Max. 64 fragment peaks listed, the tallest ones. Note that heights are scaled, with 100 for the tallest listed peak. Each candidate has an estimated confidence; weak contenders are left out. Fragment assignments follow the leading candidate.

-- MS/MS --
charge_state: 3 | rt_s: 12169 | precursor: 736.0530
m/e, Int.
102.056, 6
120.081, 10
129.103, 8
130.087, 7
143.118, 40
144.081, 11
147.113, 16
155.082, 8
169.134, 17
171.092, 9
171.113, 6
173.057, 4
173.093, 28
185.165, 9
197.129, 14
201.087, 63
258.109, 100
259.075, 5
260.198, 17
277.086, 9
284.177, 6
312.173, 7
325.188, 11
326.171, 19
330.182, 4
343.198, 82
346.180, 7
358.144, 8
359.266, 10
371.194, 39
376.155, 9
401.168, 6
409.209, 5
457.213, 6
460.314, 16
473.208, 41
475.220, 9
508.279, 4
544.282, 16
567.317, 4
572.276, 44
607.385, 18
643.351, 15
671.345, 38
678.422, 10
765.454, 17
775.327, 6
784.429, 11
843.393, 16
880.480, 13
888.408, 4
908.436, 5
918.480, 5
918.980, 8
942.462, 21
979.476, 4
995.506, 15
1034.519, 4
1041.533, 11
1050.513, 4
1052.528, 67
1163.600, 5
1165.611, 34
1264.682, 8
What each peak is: 147.113 is y1+, 260.198 is y2+, 359.266 is y3+, 460.314 is y4+, 607.385 is y5+, 678.422 is y6+, 765.454 is y7+, 880.480 is y8+, 995.506 is y9+, 1052.528 is y10+, 1165.611 is y11+, 1264.682 is y12+, 918.480 is y17++, 201.087 is b2+, 258.109 is b3+, 371.194 is b4+, 567.317 is b6+, 843.393 is b8+, 942.462 is b9+, 1041.533 is b10+, 129.103 is y1-H2O+, 130.087 is y1-NH3+, 1034.519 is y10-H2O+, 173.093 is a2+, 343.198 is a4+, 143.118 is int. GI-CO, 169.134 is int. PV-CO, 171.113 is int. GI, 173.057 is int. GD, 197.129 is int. PV, 259.075 is int. EM[+15.9949]-H2O, 277.086 is int. EM[+15.9949], 326.171 is int. PVE, 346.180 is int. M[+15.9949]VV, 358.144 is int. VEM[+15.9949]-H2O, 376.155 is int. VEM[+15.9949], 401.168 is int. IGDD, 473.208 is int. PVEM[+15.9949], 475.220 is int. VEM[+15.9949]V, 572.276 is int. PVEM[+15.9949]V, 671.345 is int. PVEM[+15.9949]VV, 102.056 is Imm-E, 120.081 is Imm-F, 918.980 is y17++ 13C
Matches:
#1 AEGIPVEM[+15.9949]VVIGDDSAFTVLK [99%]
Calculated monoisotopic mass: 2205.1239 Da
Mass error: +6.0 ppm
Share of listed intensity explained: 86%
Measured neutral mass: 2205.137 Da
Residues the ladder does not order: A1-E2, P5-V6, E7-M8

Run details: The sample was obtained from Homo sapiens. Conditions of this sample: method: Q Exactive, LC-MS/MS. Enzyme: trypsin. Dissociation method: HCD.